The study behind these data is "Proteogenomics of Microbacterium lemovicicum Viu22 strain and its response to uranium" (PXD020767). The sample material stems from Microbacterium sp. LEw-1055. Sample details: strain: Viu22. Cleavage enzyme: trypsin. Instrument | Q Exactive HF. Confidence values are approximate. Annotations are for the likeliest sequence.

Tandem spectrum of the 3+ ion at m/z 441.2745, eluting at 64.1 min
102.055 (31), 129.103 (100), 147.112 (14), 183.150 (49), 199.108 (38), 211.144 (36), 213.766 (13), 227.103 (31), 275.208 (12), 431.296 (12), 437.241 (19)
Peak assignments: 129.103: y1-H2O, 199.108: a2, 227.103: b2, 102.055: immonium E, 437.241: b4, 147.112: y1, 275.208: y2, 431.296: y4
Plausible peptides: {"PEPIIELVGVKK": 0.90}
Modifications: none; Formula: C62H108N14O17; Theoretical neutral mass: 1320.8017 Da; Share of listed intensity explained: 72%; Backbone bonds with an ion: 5 of 11; Observed mass: 1320.802 Da